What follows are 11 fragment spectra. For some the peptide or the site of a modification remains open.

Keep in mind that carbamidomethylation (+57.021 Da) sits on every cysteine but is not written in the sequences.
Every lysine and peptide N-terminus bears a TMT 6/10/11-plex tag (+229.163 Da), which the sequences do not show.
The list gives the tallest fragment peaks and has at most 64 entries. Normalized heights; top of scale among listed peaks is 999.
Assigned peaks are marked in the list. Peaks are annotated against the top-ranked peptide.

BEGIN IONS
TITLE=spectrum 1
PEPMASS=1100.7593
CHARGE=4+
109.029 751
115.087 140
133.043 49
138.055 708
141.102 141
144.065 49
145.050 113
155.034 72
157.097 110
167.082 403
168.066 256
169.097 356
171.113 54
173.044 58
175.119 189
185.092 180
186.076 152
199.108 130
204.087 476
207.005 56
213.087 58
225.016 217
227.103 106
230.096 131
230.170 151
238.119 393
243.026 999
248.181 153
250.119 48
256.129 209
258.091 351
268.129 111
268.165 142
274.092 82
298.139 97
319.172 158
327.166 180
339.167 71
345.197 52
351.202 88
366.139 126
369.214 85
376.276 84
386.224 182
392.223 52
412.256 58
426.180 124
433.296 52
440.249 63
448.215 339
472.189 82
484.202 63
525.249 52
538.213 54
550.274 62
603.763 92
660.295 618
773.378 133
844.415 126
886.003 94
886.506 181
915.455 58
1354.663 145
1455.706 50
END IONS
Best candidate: no peptide assigned

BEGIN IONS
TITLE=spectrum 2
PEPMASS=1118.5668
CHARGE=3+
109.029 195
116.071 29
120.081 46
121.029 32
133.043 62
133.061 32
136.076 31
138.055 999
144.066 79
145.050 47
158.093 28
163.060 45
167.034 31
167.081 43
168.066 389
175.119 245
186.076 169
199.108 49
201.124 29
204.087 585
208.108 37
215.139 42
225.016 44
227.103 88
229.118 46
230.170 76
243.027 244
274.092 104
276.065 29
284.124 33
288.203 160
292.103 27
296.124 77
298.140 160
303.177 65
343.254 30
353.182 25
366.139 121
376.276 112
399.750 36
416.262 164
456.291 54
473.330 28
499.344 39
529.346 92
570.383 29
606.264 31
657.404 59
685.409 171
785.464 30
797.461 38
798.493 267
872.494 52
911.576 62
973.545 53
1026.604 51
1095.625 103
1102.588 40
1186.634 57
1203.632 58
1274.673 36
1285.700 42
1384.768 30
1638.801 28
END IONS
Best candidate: no peptide assigned

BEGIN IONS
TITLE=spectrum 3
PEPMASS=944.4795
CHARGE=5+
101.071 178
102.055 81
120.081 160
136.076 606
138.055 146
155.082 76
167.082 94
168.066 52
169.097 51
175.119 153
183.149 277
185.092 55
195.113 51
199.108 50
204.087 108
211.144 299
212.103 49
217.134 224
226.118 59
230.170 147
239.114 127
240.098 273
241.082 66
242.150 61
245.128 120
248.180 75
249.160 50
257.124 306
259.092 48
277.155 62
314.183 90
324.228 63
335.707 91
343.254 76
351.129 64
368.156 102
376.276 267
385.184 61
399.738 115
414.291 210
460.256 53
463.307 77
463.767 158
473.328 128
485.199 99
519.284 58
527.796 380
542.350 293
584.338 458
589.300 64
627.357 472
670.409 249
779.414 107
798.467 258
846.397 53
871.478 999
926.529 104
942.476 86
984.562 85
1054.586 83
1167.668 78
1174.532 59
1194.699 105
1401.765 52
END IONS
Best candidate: no peptide assigned

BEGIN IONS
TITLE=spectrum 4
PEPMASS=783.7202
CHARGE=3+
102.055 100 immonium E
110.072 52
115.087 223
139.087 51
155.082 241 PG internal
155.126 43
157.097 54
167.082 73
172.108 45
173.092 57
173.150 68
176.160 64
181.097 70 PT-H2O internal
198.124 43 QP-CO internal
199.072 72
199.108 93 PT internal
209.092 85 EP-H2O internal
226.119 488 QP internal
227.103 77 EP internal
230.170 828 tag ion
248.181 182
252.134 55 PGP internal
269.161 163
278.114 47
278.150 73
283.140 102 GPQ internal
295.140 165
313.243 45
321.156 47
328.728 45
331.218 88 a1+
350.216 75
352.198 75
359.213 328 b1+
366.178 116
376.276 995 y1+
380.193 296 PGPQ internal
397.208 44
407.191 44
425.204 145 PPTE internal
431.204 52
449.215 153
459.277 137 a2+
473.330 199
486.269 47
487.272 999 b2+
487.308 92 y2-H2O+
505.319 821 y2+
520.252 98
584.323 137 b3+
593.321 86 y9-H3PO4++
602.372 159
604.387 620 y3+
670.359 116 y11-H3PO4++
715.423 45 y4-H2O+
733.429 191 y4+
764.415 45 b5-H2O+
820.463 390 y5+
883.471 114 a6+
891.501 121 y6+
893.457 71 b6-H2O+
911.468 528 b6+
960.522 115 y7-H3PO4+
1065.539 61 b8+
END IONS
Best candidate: EQPPTEPGPQS[Phospho]ASEVEK via the M+1 peak (very high)
Backbone bonds with an ion: 11 of 16
Taxon: Homo sapiens
Residues whose order the peaks leave open: P4-E6, P7-G8, P9-S11

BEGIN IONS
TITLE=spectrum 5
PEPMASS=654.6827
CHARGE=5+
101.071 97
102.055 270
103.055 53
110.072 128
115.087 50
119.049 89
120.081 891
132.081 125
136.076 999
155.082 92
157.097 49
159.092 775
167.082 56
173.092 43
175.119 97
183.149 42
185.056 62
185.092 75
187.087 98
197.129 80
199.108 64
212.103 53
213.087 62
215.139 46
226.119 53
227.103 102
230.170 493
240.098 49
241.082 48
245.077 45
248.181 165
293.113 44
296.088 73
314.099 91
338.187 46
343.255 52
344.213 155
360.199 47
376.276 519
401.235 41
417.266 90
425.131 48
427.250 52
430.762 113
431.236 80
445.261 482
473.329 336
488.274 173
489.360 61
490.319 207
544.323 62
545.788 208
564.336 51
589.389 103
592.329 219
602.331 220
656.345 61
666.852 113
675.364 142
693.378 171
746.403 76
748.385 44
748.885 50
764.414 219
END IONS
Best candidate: no peptide assigned

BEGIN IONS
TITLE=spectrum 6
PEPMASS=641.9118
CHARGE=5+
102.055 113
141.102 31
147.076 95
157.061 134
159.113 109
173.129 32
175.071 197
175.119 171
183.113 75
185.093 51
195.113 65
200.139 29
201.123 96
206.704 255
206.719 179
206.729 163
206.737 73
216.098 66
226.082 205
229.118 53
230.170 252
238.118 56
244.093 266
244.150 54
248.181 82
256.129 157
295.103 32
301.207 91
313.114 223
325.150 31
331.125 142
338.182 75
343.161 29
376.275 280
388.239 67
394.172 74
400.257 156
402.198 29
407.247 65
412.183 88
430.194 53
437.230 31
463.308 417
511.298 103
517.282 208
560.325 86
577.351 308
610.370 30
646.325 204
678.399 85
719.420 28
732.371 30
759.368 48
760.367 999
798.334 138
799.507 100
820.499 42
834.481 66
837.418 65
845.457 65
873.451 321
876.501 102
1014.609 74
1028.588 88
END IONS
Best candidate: unidentified

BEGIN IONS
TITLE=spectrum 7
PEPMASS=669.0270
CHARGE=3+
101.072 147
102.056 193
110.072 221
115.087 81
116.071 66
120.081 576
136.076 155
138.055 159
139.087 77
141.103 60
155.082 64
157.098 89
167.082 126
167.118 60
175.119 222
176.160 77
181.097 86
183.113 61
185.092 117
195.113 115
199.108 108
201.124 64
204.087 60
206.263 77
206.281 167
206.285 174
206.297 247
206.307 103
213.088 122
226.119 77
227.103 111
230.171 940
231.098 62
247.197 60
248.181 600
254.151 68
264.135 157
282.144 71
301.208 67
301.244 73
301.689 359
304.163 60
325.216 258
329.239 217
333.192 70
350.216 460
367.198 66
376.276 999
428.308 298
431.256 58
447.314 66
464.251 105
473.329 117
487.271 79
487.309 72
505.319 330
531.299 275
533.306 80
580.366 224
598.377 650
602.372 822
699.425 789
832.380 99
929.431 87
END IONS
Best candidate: unassigned

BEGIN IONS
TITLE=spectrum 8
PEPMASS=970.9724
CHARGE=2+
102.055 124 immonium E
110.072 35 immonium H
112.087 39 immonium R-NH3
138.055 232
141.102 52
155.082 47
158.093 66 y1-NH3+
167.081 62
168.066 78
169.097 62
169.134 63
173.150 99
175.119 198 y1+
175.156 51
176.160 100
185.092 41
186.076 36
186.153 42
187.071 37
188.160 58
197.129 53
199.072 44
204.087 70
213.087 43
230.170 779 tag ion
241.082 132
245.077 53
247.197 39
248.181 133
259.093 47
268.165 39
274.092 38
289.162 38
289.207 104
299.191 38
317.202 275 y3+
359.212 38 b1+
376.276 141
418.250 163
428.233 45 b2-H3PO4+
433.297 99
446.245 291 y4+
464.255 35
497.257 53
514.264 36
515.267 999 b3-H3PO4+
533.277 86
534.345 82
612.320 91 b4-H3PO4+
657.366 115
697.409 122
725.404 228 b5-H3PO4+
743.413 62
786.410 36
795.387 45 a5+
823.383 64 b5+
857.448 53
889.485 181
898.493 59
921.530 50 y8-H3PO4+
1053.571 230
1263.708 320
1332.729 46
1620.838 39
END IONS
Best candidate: ES[Phospho]SPLVLRHS[Phospho]EAAR (moderate); else ESS[Phospho]PLVLRHS[Phospho]EAAR (very low)
The site of the modification is ambiguous.
Taxon: Homo sapiens

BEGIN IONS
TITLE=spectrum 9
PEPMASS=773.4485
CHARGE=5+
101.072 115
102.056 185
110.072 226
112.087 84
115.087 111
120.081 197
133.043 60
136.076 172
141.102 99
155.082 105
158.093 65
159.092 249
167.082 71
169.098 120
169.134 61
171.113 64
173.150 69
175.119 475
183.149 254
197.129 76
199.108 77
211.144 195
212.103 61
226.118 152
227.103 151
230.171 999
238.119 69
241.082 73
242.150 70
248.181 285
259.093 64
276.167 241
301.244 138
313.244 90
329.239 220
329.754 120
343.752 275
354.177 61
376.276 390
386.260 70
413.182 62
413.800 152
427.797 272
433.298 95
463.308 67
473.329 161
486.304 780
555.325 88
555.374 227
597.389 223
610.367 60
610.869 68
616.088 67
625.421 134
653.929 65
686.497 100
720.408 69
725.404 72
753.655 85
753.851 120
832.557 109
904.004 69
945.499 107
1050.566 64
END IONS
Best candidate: no reliable match

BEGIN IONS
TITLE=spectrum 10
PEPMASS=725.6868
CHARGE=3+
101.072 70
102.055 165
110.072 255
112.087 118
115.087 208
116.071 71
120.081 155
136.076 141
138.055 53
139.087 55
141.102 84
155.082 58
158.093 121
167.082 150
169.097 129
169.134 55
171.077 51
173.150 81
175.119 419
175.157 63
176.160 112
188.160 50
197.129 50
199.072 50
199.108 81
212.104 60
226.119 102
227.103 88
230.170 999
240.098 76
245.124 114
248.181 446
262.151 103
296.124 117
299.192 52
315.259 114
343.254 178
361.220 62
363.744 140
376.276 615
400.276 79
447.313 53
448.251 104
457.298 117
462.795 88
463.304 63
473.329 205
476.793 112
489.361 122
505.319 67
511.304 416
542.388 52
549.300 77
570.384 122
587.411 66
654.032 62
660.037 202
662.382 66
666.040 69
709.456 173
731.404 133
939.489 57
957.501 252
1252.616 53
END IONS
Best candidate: unassigned

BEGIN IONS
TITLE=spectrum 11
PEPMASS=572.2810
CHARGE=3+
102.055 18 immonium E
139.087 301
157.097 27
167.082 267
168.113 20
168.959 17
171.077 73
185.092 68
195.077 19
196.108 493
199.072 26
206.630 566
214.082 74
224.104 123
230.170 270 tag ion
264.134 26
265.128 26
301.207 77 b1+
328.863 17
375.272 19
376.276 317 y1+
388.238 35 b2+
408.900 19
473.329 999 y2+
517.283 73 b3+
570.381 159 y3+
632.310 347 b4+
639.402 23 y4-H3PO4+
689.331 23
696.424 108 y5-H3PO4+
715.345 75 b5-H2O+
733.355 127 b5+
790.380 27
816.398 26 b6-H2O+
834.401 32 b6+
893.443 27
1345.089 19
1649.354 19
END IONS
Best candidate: ASEDTTSGS[Phospho]PPK (high)
Backbone bonds with an ion: 9 of 11
Taxon: Homo sapiens
Residues whose order the peaks leave open: S7-S9

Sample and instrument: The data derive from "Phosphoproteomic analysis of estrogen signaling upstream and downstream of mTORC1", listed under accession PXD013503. Organism: Homo sapiens. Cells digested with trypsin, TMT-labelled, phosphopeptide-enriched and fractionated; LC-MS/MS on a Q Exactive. The measurements were made on Q Exactive.